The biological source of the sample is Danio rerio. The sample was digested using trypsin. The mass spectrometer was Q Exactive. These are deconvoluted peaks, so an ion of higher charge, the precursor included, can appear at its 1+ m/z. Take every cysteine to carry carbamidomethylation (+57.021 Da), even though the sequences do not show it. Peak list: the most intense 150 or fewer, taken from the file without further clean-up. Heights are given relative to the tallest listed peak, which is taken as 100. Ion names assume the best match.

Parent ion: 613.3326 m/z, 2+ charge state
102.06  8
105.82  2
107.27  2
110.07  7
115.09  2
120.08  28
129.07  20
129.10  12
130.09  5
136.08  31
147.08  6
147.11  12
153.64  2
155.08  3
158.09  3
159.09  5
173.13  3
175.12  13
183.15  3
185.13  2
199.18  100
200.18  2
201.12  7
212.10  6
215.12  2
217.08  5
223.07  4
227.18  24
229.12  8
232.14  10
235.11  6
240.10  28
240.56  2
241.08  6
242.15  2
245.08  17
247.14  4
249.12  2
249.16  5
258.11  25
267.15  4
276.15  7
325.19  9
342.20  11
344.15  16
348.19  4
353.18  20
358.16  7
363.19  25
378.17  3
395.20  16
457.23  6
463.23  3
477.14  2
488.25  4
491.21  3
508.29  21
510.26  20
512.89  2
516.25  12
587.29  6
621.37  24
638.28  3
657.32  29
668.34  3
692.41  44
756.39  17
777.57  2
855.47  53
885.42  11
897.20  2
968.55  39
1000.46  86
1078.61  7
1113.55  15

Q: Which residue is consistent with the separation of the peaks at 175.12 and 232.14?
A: A difference of 57.02 is observed; it matches glycine (G), residue mass 57.02.

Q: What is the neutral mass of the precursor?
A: The m/z less the proton mass (1.00728), all multiplied by 2, is 1224.651 Da.

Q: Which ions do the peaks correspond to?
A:
a1: 102.06
immonium Y: 136.08
y1-NH3: 158.09
y1: 175.12
y2-NH3: 215.12
y2: 232.14
b2-H2O: 240.10
b2-NH3: 241.08
b2: 258.11
internal LYA: 348.19
b3-H2O: 353.18
y3-NH3: 378.17
y3: 395.20
y4: 508.29
b4-H2O: 516.25
b5-H2O: 587.29
y5: 621.37
y6: 692.41
y7: 855.47
y8: 968.55

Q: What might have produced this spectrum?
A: EQLYALLYGR
Est. probability: 99%

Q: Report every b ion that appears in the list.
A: b2.

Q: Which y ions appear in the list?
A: y1, y2, y3, y4, y5, y6, y7 and y8.

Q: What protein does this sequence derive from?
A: SUN domain-containing protein 1 (sun1b, E7EZV6), residues 723 to 732.

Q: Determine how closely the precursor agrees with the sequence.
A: Computed m/z 613.3324, giving +0.3 ppm error.